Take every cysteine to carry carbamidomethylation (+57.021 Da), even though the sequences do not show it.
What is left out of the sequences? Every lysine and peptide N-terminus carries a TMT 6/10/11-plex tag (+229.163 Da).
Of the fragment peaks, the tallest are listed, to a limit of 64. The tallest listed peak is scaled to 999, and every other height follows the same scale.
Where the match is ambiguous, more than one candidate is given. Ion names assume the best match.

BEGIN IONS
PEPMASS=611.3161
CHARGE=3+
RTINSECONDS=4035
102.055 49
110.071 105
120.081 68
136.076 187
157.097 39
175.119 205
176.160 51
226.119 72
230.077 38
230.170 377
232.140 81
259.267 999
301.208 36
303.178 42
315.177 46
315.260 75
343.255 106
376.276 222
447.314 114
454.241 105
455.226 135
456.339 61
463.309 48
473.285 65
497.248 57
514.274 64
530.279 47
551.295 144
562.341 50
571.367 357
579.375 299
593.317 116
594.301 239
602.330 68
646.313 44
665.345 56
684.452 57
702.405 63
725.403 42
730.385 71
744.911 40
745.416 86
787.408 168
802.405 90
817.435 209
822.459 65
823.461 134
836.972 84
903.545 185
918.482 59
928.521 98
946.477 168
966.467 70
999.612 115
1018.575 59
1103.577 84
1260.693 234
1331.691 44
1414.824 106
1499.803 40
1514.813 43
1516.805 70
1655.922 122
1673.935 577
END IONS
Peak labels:
175.119  y1
303.178  y2
473.285  y4
602.330  y5
730.385  y6
787.408  y7
343.255  b1
456.339  b2
571.367  b3
702.405  b4
817.435  b5
946.477  b6
315.260  a1
918.482  a6
102.055  Imm-E
230.170  whole tag
Best match: LIDMDEVGQEAVQR (0.99)
Modified residues: only the fixed ones | Precursor error: -4.6 ppm | Bond coverage: 12 of 13 | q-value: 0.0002 | Organism: Bacillus subtilis | Neutral mass: 1830.926 Da
Another precursor seems to contribute: LLDLEDEKIER/3 at m/z 611.03, with b4 684.452, y5 903.545, b6 928.521, y6 1018.575, b8 1414.824

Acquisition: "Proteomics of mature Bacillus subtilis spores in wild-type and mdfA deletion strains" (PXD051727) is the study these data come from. The origin of the sample is Bacillus subtilis PY79. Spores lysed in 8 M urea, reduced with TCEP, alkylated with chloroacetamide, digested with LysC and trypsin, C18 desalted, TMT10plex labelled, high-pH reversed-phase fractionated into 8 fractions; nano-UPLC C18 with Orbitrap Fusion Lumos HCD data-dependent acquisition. Conditions of this sample: strain: PY79; material: mature spores; extract: high pH reversed-phase peptide fraction; fraction: 2. Digestion was done with trypsin.